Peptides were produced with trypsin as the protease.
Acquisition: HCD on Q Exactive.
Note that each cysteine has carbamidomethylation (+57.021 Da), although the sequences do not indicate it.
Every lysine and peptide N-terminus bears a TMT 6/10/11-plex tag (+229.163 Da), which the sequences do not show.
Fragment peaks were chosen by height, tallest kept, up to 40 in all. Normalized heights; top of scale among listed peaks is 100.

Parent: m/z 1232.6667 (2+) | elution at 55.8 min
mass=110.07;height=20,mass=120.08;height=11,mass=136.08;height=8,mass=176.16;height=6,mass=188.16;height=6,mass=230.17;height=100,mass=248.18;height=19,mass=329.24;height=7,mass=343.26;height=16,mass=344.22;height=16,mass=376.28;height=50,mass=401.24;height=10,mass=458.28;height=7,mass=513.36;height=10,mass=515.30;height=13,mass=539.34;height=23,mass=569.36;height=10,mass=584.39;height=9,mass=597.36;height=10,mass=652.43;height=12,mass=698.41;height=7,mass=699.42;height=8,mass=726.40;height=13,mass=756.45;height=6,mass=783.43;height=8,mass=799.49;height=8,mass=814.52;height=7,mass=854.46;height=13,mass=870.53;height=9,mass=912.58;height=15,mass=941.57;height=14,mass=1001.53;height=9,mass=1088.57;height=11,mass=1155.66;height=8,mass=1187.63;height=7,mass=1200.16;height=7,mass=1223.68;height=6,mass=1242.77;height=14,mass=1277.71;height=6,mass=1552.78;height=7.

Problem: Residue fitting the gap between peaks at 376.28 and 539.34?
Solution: A difference of 163.06 is observed; it matches tyrosine (Y), residue mass 163.06.

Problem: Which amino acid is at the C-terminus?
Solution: K = lysine.

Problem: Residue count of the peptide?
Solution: Residues: 18.

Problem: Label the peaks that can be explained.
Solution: 230.17 intact tag, 376.28 y1, 539.34 y2, 344.22 b1, 912.58 y5, 726.40 b5, 854.46 b7, 652.43 y3, 1088.57 b9, 120.08 Imm-F, 401.24 b2, 569.36 a4, 597.36 b4, 1001.53 b8, 783.43 b6, 136.08 Imm-Y, 698.41 a5, 1187.63 b10, 1277.71 y8

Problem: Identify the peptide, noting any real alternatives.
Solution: NGPVEGAFSVYSDFLLYK
Assignment confidence: secure

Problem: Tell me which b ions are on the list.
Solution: b1, b2, b4, b5, b6, b7, b8, b9 and b10.

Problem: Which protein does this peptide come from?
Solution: Cathepsin B (CTSB, P07858), residues 246 to 263.